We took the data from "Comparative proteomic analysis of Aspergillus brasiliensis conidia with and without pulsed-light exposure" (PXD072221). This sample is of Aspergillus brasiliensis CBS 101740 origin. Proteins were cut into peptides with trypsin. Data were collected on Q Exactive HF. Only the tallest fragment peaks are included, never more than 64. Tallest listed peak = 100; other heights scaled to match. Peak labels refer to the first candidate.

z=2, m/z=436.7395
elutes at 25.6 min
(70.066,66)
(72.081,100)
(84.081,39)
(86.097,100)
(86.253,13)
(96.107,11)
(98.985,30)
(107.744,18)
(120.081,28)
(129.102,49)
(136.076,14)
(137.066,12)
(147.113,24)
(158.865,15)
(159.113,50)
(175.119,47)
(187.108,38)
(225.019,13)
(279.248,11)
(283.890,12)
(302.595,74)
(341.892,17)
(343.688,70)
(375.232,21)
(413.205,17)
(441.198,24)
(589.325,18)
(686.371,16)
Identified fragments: imm P at 70.066 | imm V at 72.081 | imm K-NH3 at 84.081 | y1-H2O at 129.102 | y1 at 147.113 | a2 at 159.113 | b2 at 187.108 | y6++ at 343.688 | b4 at 413.205 | int PEDV at 441.198 | y5 at 589.325 | y6 at 686.371
Top hit: VSPEDVVK
Estimated probability: 0.95
Chemical formula: C38H65N9O14 | Theoretical neutral mass: 871.4651 Da | Intensity explained: 54% | Protein: Eukaryotic translation initiation factor 2 subunit alpha (ASPBRDRAFT_38217, A0A1L9UW80) | Observed mass: 871.464 Da | Order taken from the database: V1-S2, D5-V7